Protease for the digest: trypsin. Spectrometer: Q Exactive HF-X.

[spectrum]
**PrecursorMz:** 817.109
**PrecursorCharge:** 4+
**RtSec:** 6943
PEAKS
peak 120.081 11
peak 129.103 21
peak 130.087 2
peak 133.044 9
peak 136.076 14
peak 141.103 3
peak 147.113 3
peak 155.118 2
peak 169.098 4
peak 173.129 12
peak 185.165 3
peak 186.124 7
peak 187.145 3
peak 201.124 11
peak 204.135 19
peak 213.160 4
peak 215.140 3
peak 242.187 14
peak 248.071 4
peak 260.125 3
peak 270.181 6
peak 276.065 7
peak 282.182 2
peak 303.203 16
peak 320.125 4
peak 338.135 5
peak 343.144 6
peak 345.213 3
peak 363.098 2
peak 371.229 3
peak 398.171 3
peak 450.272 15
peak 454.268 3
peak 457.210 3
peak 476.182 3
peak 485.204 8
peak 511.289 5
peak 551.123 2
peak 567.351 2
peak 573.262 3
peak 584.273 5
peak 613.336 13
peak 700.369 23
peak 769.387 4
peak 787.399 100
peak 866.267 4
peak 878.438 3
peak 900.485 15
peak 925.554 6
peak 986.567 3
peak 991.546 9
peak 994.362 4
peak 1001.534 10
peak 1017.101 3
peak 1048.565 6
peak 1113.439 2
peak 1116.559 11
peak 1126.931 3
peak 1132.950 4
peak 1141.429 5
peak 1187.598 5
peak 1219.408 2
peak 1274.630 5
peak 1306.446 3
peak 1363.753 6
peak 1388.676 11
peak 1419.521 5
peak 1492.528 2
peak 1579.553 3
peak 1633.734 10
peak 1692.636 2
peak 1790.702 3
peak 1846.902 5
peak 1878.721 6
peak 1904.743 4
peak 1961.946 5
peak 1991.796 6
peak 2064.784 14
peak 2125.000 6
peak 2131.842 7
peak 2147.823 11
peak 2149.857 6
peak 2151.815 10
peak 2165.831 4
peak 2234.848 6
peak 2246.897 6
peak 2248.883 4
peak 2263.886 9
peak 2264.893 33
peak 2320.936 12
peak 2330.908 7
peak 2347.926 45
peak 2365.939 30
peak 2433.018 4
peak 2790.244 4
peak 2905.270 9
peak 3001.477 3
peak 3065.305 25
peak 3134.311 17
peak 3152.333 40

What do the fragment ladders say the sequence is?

Precursor m/z 817.109 at 4+ works out to 3264.407 Da neutral mass.

The y-ion series, read from the C-terminus, with a start of 19.018 (water plus a proton):
y1 147.113: +128.095 = K
y2 204.135: +57.022 = G
y3 303.203: +99.068 = V
y4 450.272: +147.069 = F
y5 613.336: +163.064 = Y
y6 700.369: +87.033 = S
y7 787.399: +87.030 = S
y8 900.485: +113.086 = L/I
y9 1001.534: +101.049 = T
y10 1116.559: +115.025 = D
y11 1187.598: +71.039 = A
y12 1274.630: +87.032 = S
y13 1388.676: +114.046 = N
y(n) 1846.902: +458.226 = an unassigned stretch
y(n) 1961.946: +115.044 = D
y(n) 2125.000: +163.054 = Y
y(n) 2790.244: +665.244 = an unassigned stretch
y(n) 2905.270: +115.026 = D
y(n) 3065.305: +160.035 = C(+57.02)
y(n) 3152.333: +87.028 = S
Subtracting the last y ion from MH+: 113.08 = L/I

Reading from the N-terminal end, the b series starts at a proton (1.007):
b2 201.124: +200.117 = a gap that could be L/I + S, or T + V
b4 476.182: +275.058 = a gap that could be C(+57.02) + D
b(n) 866.267: +390.085 = an unassigned stretch
b(n) 994.362: +128.095 = K
b(n) 1141.429: +147.067 = F
b(n) 1419.521: +278.092 = a gap that could be D + Y, or F + M, or M + M(+15.99)
b(n) 1579.553: +160.032 = C(+57.02)
b(n) 1692.636: +113.083 = L/I
b(n) 1991.796: +299.160 = a gap that could be L/I + W
b(n) 2149.857: +158.061 = a gap that could be A + S, or G + T
b(n) 2264.893: +115.036 = D
b(n) 2365.939: +101.046 = T

Joining the ladders at b 1692.636 and y 1388.676: 185.11 = K(+57.02)

Reading, N- to C-terminus: LSC[+57.0215]D[390.085]KFYDC[+57.0215]LK[+57.0215]NSADTLSSYFVGK (unresolved stretches are given as masses). L is written for L/I.

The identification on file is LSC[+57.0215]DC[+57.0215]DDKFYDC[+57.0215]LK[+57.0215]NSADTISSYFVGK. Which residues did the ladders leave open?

C[+57.0215]DD weighs 390.085, for the gap of 390.085.
Peptide mass: 3264.405 Da (calculated).

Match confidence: 90%
Peak labels:
F immonium	120.081
y1-H2O	129.103
y1-NH3	130.087
C(cam) immonium	133.044
Y immonium	136.076
y1	147.113
a2	173.129
y2-H2O	186.124
TI-CO internal	187.145
b2	201.124
y2	204.135
TI internal	215.140
SC[+57.0215] internal	248.071
C[+57.0215]D internal	276.065
y3	303.203
SSY-H2O internal	320.125
SSY internal	338.135
b3-H2O	343.144
SC[+57.0215]D internal	363.098
SYF internal	398.171
y4	450.272
b4	476.182
SSYF internal	485.204
C[+57.0215]DC[+57.0215]D internal	551.123
y5	613.336
y6	700.369
y7-H2O	769.387
y7	787.399
b7	866.267
y8	900.485
b8	994.362
y9	1001.534
a9	1113.439
y10	1116.559
b18 2+	1132.950
b9	1141.429
y11	1187.598
y12	1274.630
y13	1388.676
b11	1419.521
b12	1579.553
b13	1692.636
y16	1846.902
y17	1961.946
b15	1991.796
y18	2125.000
b17-H2O	2131.842
b17	2149.857
b18-H2O	2246.897
b18	2264.893
b19-H2O	2347.926
b19	2365.939
y23	2790.244
y24	2905.270
y25	3065.305
y26-H2O	3134.311
y26	3152.333